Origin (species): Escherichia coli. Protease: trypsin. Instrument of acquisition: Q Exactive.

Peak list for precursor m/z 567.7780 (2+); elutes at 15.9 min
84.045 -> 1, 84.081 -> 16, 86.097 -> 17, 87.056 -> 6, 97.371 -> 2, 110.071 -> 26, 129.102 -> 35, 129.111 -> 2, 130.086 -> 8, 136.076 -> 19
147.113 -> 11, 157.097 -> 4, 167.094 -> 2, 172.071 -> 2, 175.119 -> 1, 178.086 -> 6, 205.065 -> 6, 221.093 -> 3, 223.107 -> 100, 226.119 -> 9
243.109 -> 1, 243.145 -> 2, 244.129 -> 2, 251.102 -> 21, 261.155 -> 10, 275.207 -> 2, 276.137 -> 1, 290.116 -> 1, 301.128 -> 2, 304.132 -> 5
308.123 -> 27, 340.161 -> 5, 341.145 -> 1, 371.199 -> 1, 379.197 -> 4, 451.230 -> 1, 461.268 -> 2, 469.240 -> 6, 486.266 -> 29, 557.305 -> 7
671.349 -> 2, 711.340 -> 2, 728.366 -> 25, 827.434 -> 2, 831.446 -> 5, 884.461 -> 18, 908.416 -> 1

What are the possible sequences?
{"SYGVGNAPQNK": "99%"}

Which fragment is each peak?
223.107 a2+ | 129.102 y1-H2O+ | 486.266 y4+ | 308.123 b3+ | 728.366 y7+ | 251.102 b2+ | 136.076 imm. Y | 884.461 y9+ | 84.081 imm. K-NH3 | 147.113 y1+ | 261.155 y2+ | 226.119 internal PQ | 130.086 y1-NH3+ | 557.305 y5+ | 87.056 imm. N | 469.240 y4-NH3+ | 340.161 internal PQN | 157.097 internal GV | 221.093 internal YG | 671.349 y6+ | 711.340 y7-NH3+ | 244.129 y2-NH3+ | 827.434 y8+ | 243.145 y2-H2O+ | 172.071 internal GN | 290.116 b3-H2O+ | 243.109 internal QN | 84.045 imm. Q-NH3

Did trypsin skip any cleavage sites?
No missed cleavages.

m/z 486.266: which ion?
What appears at m/z 486.266 is y4+, namely the last 4 residues (PQNK), charge 1+.

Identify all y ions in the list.
y1, y2, y4, y5, y6, y7, y8 and y9.

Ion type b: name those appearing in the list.
b2 and b3.